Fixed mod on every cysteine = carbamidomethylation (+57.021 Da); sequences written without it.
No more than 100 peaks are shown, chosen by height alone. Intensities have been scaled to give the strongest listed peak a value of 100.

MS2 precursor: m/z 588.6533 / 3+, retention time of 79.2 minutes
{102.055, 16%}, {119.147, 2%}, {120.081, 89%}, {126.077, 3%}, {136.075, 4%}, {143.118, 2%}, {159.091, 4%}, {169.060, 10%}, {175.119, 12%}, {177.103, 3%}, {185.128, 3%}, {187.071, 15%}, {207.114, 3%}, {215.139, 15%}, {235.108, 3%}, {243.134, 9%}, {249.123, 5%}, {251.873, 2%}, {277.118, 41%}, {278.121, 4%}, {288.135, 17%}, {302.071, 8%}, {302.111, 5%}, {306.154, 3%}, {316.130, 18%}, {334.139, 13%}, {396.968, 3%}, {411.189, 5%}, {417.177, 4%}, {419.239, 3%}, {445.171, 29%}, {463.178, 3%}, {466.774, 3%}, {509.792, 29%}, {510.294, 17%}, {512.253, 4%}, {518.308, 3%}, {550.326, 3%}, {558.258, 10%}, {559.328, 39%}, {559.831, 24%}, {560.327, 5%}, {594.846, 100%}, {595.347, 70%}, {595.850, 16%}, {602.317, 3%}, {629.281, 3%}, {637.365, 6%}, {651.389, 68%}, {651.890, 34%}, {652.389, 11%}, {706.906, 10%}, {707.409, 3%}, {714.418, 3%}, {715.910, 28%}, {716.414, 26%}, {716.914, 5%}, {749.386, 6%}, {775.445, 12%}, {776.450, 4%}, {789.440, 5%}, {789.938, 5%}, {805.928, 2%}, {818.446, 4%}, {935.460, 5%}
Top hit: EGFELAVSRPQVIYR - 0.99
Intensity explained: 87%
Cleavages seen: 9 of 14
Observed mass: 1762.938 Da
Fragment ions: a1 (102.055) | imm(F) (120.081) | imm(Y) (136.075) | b2-H2O (169.060) | y1 (175.119) | internal LA (185.128) | b2 (187.071) | internal EL-CO (215.139) | internal EL (243.134) | internal FE-CO (249.123) | internal FE (277.118) | internal FE 13C (278.121) | b3-H2O (316.130) | b3 (334.139) | b4-H2O (445.171) | b4 (463.178) | y8++ (509.792) | y8++ 13C (510.294) | y4 (550.326) | b5-H2O (558.258) | y9++ (559.328) | y9++ 13C (559.831) | y10++ (594.846) | y10++ 13C (595.347) | y10++ 13C2 (595.850) | y11++ (651.389) | y11++ 13C (651.890) | y11++ 13C2 (652.389) | y12-H2O++ (706.906) | y12-H2O++ 13C (707.409) | y12++ (715.910) | y12++ 13C (716.414) | y12++ 13C2 (716.914) | y6 (775.445) | y6 13C (776.450) | y13++ (789.440) | y13++ 13C (789.938)

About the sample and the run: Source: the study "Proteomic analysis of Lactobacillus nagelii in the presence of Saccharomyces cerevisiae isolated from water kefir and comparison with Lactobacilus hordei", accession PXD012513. The proteins had been digested by trypsin. Tandem mass spectra were obtained on Q Exactive HF by means of HCD fragmentation.